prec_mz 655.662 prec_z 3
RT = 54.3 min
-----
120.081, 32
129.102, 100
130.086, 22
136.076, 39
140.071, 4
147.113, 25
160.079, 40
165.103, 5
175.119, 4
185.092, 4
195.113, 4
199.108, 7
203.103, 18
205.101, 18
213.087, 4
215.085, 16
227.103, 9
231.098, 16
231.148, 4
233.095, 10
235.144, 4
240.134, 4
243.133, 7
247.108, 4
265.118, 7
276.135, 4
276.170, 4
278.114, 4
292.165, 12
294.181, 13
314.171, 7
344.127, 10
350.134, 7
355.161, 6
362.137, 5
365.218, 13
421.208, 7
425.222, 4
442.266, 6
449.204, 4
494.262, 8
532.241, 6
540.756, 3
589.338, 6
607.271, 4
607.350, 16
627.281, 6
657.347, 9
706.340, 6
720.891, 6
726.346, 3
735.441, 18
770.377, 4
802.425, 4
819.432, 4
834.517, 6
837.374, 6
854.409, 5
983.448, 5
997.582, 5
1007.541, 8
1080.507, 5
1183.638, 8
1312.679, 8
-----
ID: MTEYKEGEYVKLEAFK, probability 99%
Calculated monoisotopic mass: 1963.9601 Da | Backbone bonds with an ion: 13 of 15 | Protein: Peptide ABC transporter, peptide-binding protein OppA (oppA, Q73NT1) | Protein positions: 210-225 | Precursor neutral mass: 1963.964 Da | Residues whose order the peaks leave open: M1-T2, G7-E8
Explained peaks:
-----
120.081, 32 <imm. F>
129.102, 100 <y1-H2O>
130.086, 22 <y1-NH3>
136.076, 39 <imm. Y>
140.071, 4 <?>
147.113, 25 <y1>
160.079, 40 <?>
165.103, 5 <?>
175.119, 4 <?>
185.092, 4 <?>
195.113, 4 <?>
199.108, 7 <?>
203.103, 18 <int TE-CO>
205.101, 18 <a2>
213.087, 4 <int TE-H2O>
215.085, 16 <b2-H2O>
227.103, 9 <?>
231.098, 16 <int TE>
231.148, 4 <?>
233.095, 10 <b2>
235.144, 4 <?>
240.134, 4 <?>
243.133, 7 <int LE>
247.108, 4 <?>
265.118, 7 <?>
276.135, 4 <?>
276.170, 4 <y2-H2O>
278.114, 4 <?>
292.165, 12 <int YK>
294.181, 13 <y2>
314.171, 7 <int LEA>
344.127, 10 <b3-H2O>
350.134, 7 <int GEY>
355.161, 6 <?>
362.137, 5 <b3>
365.218, 13 <y3>
421.208, 7 <int EYK>
425.222, 4 <?>
442.266, 6 <int KLEA>
449.204, 4 <int GEYV>
494.262, 8 <y4>
532.241, 6 <?>
540.756, 3 <?>
589.338, 6 <y5-H2O>
607.271, 4 <?>
607.350, 16 <y5>
627.281, 6 <?>
657.347, 9 <?>
706.340, 6 <?>
720.891, 6 <y12²⁺>
726.346, 3 <?>
735.441, 18 <y6>
770.377, 4 <?>
802.425, 4 <y13²⁺>
819.432, 4 <?>
834.517, 6 <y7>
837.374, 6 <?>
854.409, 5 <?>
983.448, 5 <?>
997.582, 5 <y8>
1007.541, 8 <?>
1080.507, 5 <?>
1183.638, 8 <y10>
1312.679, 8 <y11>
-----

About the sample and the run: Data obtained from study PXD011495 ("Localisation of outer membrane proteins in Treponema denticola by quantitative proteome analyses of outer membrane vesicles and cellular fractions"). Sampled organism(s): Treponema denticola ATCC 35405. Label-free proteomics of Treponema denticola outer membrane vesicles and cellular fractions to localise outer membrane proteins and lipoproteins. Whole cell samples are compared with other fractions across replicates. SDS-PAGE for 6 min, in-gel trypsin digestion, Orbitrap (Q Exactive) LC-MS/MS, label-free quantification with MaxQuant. Experimental condition: strain: ATCC 35405. Peptides were produced with trypsin as the protease. The spectra come from Q Exactive, and fragmentation was by HCD.